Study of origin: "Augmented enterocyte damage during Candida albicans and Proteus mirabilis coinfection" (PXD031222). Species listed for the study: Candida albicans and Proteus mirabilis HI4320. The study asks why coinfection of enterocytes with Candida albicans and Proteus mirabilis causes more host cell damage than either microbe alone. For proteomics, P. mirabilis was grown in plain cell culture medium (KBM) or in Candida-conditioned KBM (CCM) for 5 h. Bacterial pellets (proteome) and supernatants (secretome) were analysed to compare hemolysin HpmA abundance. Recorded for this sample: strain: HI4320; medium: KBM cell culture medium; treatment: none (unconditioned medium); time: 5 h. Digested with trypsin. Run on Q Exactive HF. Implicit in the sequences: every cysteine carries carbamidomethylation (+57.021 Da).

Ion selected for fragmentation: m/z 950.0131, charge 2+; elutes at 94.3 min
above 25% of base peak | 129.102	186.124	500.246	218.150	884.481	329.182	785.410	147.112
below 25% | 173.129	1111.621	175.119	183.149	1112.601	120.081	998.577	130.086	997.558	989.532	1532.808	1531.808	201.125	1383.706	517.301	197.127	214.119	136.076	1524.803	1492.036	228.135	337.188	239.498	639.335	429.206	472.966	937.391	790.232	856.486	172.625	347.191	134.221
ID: RVEDATLVLNVGDAVEAK
Probability: 99%
Share of listed intensity explained: 47%
From protein: 30S ribosomal protein S1 (rpsA, B4ET27)
Residues: 487-504
Taxon: Proteus mirabilis
Neutral mass: 1898.012 Da
Specificity: one end was not made by the enzyme
Identified fragments: y1-H2O+ at 129.102, y1-NH3+ at 130.086, y1+ at 147.112, y2-NH3+ at 201.125, y2+ at 218.150, y3-H2O+ at 329.182, y3+ at 347.191, b4+ at 500.246, y5+ at 517.301, b7+ at 785.410, a8+ at 856.486, b8+ at 884.481, b9+ at 997.558, b10+ at 1111.621